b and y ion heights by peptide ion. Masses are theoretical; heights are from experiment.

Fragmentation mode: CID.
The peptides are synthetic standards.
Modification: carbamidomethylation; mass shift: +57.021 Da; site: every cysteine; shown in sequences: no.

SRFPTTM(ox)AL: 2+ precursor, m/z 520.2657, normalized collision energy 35
203.139 <121> = y(2)
244.140 <90> = b(2)
295.158 <1> = b(5)++
345.682 <3> = b(6)++
350.174 <60> = y(3)
391.209 <262> = b(3)
419.200 <79> = b(7)++
451.222 <69> = y(4)
476.750 <12> = y(8)++
488.262 <180> = b(4)
552.270 <14> = y(5)
589.309 <83> = b(5)
649.323 <119> = y(6)
690.357 <89> = b(6)
796.391 <999> = y(7)
837.392 <263> = b(7)
908.429 <135> = b(8)

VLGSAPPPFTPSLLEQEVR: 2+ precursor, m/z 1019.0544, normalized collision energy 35
357.213 <1> = b(4)
403.230 <2> = y(3)
428.250 <12> = b(5)
525.303 <4> = b(6)
531.289 <6> = y(4)
586.320 <2> = y(10)++
622.356 <2> = b(7)
659.854 <1> = y(11)++
660.331 <6> = y(5)
708.380 <21> = y(12)++
719.409 <2> = b(8)
756.906 <37> = y(13)++
773.415 <6> = y(6)
805.433 <999> = y(14)++
840.951 <46> = y(15)++
866.477 <9> = b(9)
886.499 <4> = y(7)
912.978 <9> = y(17)++
967.525 <32> = b(10)
969.520 <16> = y(18)++
973.531 <7> = y(8)
1064.578 <1> = b(11)
1070.584 <71> = y(9)
1151.609 <1> = b(12)
1171.632 <25> = y(10)
1264.694 <3> = b(13)
1318.700 <3> = y(11)
1377.778 <4> = b(14)
1415.753 <18> = y(12)
1506.820 <3> = b(15)
1512.806 <33> = y(13)
1609.858 <82> = y(14)
1634.879 <2> = b(16)
1680.896 <1> = y(15)
1763.921 <1> = b(17)
1824.949 <1> = y(17)
1862.990 <3> = b(18)

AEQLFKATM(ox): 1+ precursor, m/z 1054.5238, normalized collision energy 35
329.146 <89> = b(3)
338.138 <5> = y(3)
442.230 <157> = b(4)
466.233 <195> = y(4)
589.298 <462> = b(5)
613.301 <182> = y(5)
717.393 <119> = b(6)
726.385 <91> = y(6)
788.430 <999> = b(7)
854.444 <113> = y(7)
889.478 <731> = b(8)
983.487 <6> = y(8)

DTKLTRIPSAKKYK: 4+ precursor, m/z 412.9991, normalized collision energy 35
147.113 <12> = y(1)
173.092 <1> = b(3)++
189.460 <30> = y(4)+++
213.139 <3> = y(5)+++
217.082 <46> = b(2)
219.639 <6> = y(3)++
229.634 <3> = b(4)++
239.141 <1> = b(6)+++
242.150 <6> = y(6)+++
276.836 <5> = b(7)+++
280.158 <1> = b(5)++
283.687 <6> = y(4)++
309.187 <3> = b(8)+++
310.176 <23> = y(2)
312.196 <1> = y(8)+++
319.205 <6> = y(5)++
338.198 <3> = b(9)+++
345.177 <3> = b(3)
358.208 <10> = b(6)++
361.877 <3> = b(10)+++
362.721 <8> = y(6)++
364.229 <9> = y(9)+++
404.575 <999> = b(11)+++
435.606 <134> = y(11)+++
438.271 <19> = y(3)
447.273 <28> = b(12)+++
458.261 <9> = b(4)
463.277 <41> = b(8)++
478.305 <181> = y(12)+++
501.628 <228> = b(13)+++
506.793 <27> = b(9)++
511.987 <58> = y(13)+++
542.311 <16> = b(10)++
545.840 <109> = y(9)++
559.309 <2> = b(5)
566.366 <9> = y(4)
596.364 <14> = y(10)++
606.359 <15> = b(11)++
637.403 <3> = y(5)
652.906 <43> = y(11)++
670.406 <5> = b(12)++
715.410 <1> = b(6)
724.435 <2> = y(6)
751.938 <1> = b(13)++
821.488 <2> = y(7)
828.494 <1> = b(7)
925.547 <1> = b(8)

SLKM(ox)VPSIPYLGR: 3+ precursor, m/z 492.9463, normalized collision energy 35
165.113 <1> = b(3)++
173.116 <11> = y(3)++
175.119 <2> = y(1)
201.123 <9> = b(2)
232.140 <13> = y(2)
254.648 <1> = y(4)++
288.165 <2> = b(5)++
303.174 <999> = y(5)++
329.218 <6> = b(3)
336.691 <19> = b(6)++
345.224 <64> = y(3)
359.716 <32> = y(6)++
380.207 <30> = b(7)++
403.232 <4> = y(7)++
436.749 <708> = b(8)++
451.758 <59> = y(8)++
476.254 <16> = b(4)
485.276 <21> = b(9)++
508.288 <63> = y(4)
566.807 <14> = b(10)++
575.322 <42> = b(5)
605.341 <827> = y(5)
623.349 <22> = b(11)++
638.858 <28> = y(11)++
651.860 <4> = b(12)++
672.375 <9> = b(6)
695.400 <1> = y(12)++
718.425 <9> = y(6)
759.407 <40> = b(7)
805.457 <8> = y(7)
872.491 <306> = b(8)
902.509 <2> = y(8)
1148.613 <1> = y(10)

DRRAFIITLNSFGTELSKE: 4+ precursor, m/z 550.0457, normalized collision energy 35
167.096 <6> = b(4)+++
182.097 <3> = y(3)++
214.622 <6> = b(3)++
216.119 <73> = b(5)+++
238.639 <10> = y(4)++
250.140 <5> = b(4)++
272.135 <16> = b(2)
276.155 <160> = y(2)
303.161 <29> = y(5)++
325.191 <20> = b(8)+++
353.685 <81> = y(6)++
363.187 <277> = y(3)
380.217 <23> = b(6)++
382.195 <115> = y(7)++
400.900 <93> = b(10)+++
428.236 <45> = b(3)
429.910 <477> = b(11)+++
455.729 <74> = y(8)++
476.271 <526> = y(4)
478.933 <232> = b(12)+++
487.283 <219> = b(8)++
497.940 <193> = b(13)+++
499.245 <104> = y(9)++
499.274 <104> = b(4)
543.825 <39> = b(9)++
556.267 <35> = y(10)++
574.637 <127> = b(15)+++
600.846 <519> = b(10)++
605.314 <232> = y(5)
612.809 <619> = y(11)++
641.343 <403> = b(17)+++
644.362 <951> = b(11)++
663.333 <71> = y(12)++
694.716 <275> = y(18)+++
706.362 <147> = y(6)
717.896 <764> = b(12)++
746.407 <511> = b(13)++
759.426 <52> = b(6)
763.383 <502> = y(7)
776.417 <29> = y(14)++
796.931 <163> = b(14)++
861.452 <405> = b(15)++
872.510 <23> = b(7)
885.470 <15> = y(16)++
910.452 <58> = y(8)
917.994 <363> = b(16)++
961.510 <999> = b(17)++
973.558 <3> = b(8)
997.484 <15> = y(9)
1025.558 <1> = b(18)++
1086.642 <1> = b(9)
1111.527 <1> = y(10)

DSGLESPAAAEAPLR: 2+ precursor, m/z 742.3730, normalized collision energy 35
260.088 <36> = b(3)
288.203 <3> = y(2)
364.208 <1> = y(7)++
373.172 <111> = b(4)
385.256 <251> = y(3)
399.727 <1> = y(8)++
448.253 <13> = y(9)++
456.293 <308> = y(4)
491.769 <15> = y(10)++
502.214 <213> = b(5)
556.291 <9> = y(11)++
585.336 <212> = y(5)
589.246 <320> = b(6)
612.833 <30> = y(12)++
641.344 <95> = y(13)++
656.373 <328> = y(6)
684.859 <10> = y(14)++
686.299 <15> = b(7)
727.410 <114> = y(7)
757.336 <41> = b(8)
798.447 <31> = y(8)
828.373 <226> = b(9)
895.500 <999> = y(9)
899.411 <144> = b(10)
982.532 <788> = y(10)
1028.453 <243> = b(11)
1099.490 <278> = b(12)
1111.574 <465> = y(11)
1196.543 <7> = b(13)
1224.658 <6> = y(12)
1281.680 <3> = y(13)
1309.627 <30> = b(14)